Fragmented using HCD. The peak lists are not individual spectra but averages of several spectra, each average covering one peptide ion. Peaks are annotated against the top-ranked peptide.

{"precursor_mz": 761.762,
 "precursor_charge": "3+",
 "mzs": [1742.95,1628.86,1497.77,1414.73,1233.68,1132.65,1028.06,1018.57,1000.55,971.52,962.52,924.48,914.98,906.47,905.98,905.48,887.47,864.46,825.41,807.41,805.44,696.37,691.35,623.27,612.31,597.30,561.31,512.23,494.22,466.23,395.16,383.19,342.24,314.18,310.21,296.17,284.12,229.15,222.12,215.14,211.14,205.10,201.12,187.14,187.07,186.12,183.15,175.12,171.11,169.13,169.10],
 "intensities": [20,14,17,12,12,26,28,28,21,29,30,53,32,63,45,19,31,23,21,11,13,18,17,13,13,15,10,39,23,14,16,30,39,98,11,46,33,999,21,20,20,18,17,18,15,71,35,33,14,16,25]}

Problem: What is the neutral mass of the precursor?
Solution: Evaluating 3 × (m/z − 1.00728) gives 2282.264 Da.

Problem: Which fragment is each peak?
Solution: 229.15 y2 +PL, 342.24 y3 +L, 186.12 b2 +GK, 314.18 b3 +Q, 597.30 b6 +PGE, 696.37 b7 +V, 825.41 b8 +E, 924.48 b9 +V, 1233.68 b12 +PVI, 864.46 b18^2, 914.98 b19^2 +T, 971.52 b20^2 +I, 1028.06 b21^2 +L, 211.14 y2-H2O, 169.10 b2-NH3, 296.17 b3-H2O, 906.47 b9-H2O, 905.98 b19-H2O^2, 962.52 b20-H2O^2, 171.11 internal IG, 187.07 internal GE, 187.14 internal TI-CO, 201.12 internal VT, 215.14 internal TI, 284.12 internal PGE, 310.21 internal PVI, 383.19 internal PGEV, 512.23 internal PGEVE, 561.31 internal PVIGGH

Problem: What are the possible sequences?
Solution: GKQPGEVEVPVIGGHSGVTILPL
Reliability: 99%
Other candidates: n/a

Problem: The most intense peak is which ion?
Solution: m/z 229.15 is identified as y2, representing the last 2 residues (PL), charge 1+.